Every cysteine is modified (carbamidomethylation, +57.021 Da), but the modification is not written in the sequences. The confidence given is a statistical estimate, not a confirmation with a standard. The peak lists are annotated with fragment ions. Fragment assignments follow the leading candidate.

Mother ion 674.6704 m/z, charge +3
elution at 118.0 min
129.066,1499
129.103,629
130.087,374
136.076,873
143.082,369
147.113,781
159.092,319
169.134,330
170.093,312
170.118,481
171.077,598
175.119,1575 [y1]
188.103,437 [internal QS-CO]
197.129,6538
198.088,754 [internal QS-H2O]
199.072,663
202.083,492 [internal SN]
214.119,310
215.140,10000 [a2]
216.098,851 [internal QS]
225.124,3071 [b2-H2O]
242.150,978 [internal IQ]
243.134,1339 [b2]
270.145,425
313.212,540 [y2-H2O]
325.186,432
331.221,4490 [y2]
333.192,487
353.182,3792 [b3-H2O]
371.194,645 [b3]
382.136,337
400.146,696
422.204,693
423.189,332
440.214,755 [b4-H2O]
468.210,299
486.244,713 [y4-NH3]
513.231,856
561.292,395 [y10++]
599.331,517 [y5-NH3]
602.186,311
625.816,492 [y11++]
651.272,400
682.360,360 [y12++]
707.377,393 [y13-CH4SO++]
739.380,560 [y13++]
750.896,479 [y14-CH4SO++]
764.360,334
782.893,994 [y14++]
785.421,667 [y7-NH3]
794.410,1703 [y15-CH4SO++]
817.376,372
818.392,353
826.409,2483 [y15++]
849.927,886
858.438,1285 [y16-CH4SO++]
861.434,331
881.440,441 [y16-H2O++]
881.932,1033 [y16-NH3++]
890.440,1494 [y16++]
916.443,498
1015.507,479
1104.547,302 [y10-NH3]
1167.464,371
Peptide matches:
#1 EIQSSNLETAM(ox)SVIGDRR, probability 99%
Mods: oxidation on M11
Precursor mass error: +2.3 ppm
Matched intensity: 66%
Cleavages seen: 9 of 17
Precursor neutral mass: 2020.989 Da

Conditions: Sample organism: Homo sapiens. Digestion: trypsin. Fragmented by HCD.